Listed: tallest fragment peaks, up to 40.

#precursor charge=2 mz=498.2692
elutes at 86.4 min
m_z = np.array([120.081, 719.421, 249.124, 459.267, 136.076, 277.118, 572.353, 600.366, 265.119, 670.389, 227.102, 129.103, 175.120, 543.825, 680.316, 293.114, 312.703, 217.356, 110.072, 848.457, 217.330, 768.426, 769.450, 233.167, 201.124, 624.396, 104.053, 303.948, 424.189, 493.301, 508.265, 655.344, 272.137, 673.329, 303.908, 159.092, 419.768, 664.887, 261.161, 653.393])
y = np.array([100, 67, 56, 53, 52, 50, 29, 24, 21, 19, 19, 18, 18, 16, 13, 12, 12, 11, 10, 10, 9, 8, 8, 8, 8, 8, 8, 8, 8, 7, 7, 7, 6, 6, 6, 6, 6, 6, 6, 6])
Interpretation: FEFLGINR
P(correct): 0.99
Other candidates: none in contention
Elemental formula: C47H70N12O12 | Calculated monoisotopic mass: 994.5236 Da | Precursor error: +0.2 ppm | Matched intensity: 54% | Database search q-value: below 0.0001 | Protein: Formin-binding protein 4 (Fnbp4, Q6ZQ03) | Position in protein: 549-556 | Protein's organism: Mus musculus | Precursor neutral mass: 994.524 Da | Order not shown by the fragments: G5-N7
Assignments:
120.081  imm. F
175.120  y(1)
233.167  int(FL-CO)
249.124  a(2)
261.161  int(FL)
272.137  y(2)-NH3
277.118  b(2)
424.189  b(3)
459.267  y(4)
572.353  y(5)
719.421  y(6)
848.457  y(7)

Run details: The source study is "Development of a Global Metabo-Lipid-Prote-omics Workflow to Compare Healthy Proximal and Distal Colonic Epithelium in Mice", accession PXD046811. The sample derives from Mus musculus. Conditions of this sample: genotype: wild type; health: healthy. Proteins were proteolysed with trypsin. Run on Q Exactive HF-X, fragmented with HCD.